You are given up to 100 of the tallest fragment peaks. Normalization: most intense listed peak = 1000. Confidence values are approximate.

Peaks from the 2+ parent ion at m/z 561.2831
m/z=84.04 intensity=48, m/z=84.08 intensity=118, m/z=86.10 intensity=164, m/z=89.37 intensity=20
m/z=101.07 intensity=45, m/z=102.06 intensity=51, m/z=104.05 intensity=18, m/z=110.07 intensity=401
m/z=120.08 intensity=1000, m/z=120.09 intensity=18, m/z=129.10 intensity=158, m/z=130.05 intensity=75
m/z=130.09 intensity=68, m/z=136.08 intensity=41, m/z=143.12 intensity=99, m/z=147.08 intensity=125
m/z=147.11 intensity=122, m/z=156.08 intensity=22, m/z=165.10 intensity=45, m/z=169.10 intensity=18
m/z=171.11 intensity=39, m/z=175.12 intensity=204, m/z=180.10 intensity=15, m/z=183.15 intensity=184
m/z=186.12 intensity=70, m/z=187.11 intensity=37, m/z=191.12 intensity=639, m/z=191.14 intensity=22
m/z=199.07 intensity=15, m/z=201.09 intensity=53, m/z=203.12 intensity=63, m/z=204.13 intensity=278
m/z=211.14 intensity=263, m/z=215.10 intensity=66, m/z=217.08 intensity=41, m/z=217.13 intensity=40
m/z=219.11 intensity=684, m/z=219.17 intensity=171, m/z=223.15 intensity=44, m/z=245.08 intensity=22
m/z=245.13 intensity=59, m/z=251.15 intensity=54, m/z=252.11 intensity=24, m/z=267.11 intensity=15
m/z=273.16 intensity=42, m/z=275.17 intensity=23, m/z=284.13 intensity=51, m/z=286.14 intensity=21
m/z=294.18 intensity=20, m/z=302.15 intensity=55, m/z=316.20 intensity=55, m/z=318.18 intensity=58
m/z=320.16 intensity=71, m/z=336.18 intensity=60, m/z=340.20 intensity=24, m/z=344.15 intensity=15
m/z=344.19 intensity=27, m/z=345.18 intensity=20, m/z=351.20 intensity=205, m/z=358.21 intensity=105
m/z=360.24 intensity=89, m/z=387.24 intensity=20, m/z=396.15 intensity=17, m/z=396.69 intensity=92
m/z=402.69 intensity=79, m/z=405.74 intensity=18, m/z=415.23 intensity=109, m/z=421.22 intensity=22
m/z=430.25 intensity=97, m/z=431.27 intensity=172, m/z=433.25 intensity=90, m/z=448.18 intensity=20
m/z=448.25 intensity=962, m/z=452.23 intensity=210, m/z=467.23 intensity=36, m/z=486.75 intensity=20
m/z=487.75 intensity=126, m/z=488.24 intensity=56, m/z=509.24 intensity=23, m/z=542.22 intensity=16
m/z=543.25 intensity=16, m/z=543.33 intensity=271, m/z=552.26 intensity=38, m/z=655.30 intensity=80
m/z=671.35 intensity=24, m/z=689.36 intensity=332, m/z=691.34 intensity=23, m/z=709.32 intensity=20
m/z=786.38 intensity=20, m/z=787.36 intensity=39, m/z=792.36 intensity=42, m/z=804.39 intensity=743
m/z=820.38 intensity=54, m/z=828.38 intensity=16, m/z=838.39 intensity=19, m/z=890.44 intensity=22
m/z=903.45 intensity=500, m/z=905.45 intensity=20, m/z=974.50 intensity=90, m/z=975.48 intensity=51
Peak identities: 84.04 is immonium E-H2O; 84.08 is immonium K-NH3; 102.06 is immonium E; 120.08 is immonium F; 143.12 is int. AV-CO; 171.11 is int. AV; 175.12 is y1; 186.12 is int. GK; 187.11 is int. VD-CO; 191.12 is a2; 201.09 is int. EA; 215.10 is int. VD; 217.08 is int. DE-CO; 219.11 is b2; 245.08 is int. DE; 286.14 is int. AVD; 318.18 is b3; 336.18 is y6-H2O^2; 344.15 is int. VDE; 345.18 is y6^2; 360.24 is y3; 402.69 is y7^2; 431.27 is y4; 452.23 is y8^2; 487.75 is y9^2; 671.35 is y6-H2O; 689.36 is y6; 786.38 is y7-H2O; 787.36 is y7-NH3; 804.39 is y7; 903.45 is y8; 974.50 is y9
Proposed peptide: FAVDEEAGKR (0.99)
Molecular formula: C48H76N14O17 | Error: +0.3 ppm | Explained intensity: 51% | Cleavages seen: 7 of 9 | Stretches of unproven order: G8-K9

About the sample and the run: The sample was sourced from Drosophila melanogaster. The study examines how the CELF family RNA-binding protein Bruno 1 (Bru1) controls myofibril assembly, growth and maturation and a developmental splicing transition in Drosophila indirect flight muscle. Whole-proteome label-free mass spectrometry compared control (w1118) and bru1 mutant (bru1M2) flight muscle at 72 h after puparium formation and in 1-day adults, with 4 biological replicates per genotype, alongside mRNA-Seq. The proteins underwent trypsin digestion. Instrument = Q Exactive HF; fragmentation = HCD.